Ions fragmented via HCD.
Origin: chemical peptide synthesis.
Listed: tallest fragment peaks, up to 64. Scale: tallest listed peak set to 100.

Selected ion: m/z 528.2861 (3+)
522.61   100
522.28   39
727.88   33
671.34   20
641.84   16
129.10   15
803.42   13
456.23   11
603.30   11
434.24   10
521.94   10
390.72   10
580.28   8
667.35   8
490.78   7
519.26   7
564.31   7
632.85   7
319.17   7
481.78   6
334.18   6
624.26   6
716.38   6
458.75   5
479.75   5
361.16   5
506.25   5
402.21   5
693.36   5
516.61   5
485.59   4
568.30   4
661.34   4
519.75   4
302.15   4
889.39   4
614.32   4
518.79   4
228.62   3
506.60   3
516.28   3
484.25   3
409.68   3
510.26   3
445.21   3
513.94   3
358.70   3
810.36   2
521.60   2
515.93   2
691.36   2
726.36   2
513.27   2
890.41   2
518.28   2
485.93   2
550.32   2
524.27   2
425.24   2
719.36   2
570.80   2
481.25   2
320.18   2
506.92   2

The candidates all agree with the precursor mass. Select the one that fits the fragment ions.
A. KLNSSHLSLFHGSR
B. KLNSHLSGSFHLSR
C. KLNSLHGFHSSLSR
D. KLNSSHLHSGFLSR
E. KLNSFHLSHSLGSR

KLNSSHLSLFHGSR, labeled A. b and y ions matched in the spectrum: 20 for A, 7 for B, 4 for C, 10 for D and 6 for E.

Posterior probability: 0.99
Peak labels:
ion	m/z
y3	319.17
y4	456.23
y4^2	228.62
y5	603.30
y5^2	302.15
y6	716.38
y6^2	358.70
y7	803.42
y7^2	402.21
y8^2	458.75
y10^2	570.80
y12^2	671.34
y13^2	727.88
y13^3	485.59
b6	667.35
b6^2	334.18
b7^2	390.72
b8^2	434.24
b9^2	490.78
b10^2	564.31
b11^2	632.85
y9-H2O^2	518.28
y13-NH3^2	719.36
b5-NH3	513.27
b8-H2O^2	425.24
b9-H2O^2	481.78
parent-H2O^3	522.28
parent-NH3^3	522.61